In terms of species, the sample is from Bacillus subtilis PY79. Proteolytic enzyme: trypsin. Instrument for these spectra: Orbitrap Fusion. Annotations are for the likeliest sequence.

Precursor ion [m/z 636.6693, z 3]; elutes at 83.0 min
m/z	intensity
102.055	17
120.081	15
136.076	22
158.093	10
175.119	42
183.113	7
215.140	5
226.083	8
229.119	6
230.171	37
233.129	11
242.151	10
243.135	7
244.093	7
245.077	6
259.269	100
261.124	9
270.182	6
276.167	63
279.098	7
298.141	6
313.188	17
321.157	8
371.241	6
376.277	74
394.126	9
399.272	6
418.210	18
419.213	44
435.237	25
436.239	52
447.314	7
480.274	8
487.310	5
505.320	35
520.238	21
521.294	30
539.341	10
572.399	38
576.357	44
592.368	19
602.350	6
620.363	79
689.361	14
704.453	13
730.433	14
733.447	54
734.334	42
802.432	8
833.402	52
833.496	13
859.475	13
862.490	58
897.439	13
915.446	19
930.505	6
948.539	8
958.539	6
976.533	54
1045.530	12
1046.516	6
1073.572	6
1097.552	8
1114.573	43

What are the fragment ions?
175.119 is y1 +R | 276.167 is y2 +T | 520.238 is y4 +ED | 734.334 is y6 +VD | 833.402 is y7 +V | 1046.516 is y9 +NV | 521.294 is b3 +[TMT6plex]-FGS | 620.363 is b4 +V | 733.447 is b5 +L | 862.490 is b6 +E | 976.533 is b7 +N | 158.093 is y1-NH3 | 915.446 is y8-NH3 | 602.350 is b4-H2O | 592.368 is a4 | 948.539 is a7 | 313.188 is internal-NVV | 102.055 is imm E | 120.081 is imm F | 230.171 is intact tag

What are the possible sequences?
[TMT6plex]-FGSVLENVVVDEDTR, 0.99

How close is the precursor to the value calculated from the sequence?
We calculate m/z 636.6686, so the error is +1.1 ppm.

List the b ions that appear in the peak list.
b3, b4, b5, b6 and b7.

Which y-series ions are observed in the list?
y1, y2, y4, y6, y7 and y9.

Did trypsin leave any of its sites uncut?
Missed sites: 0.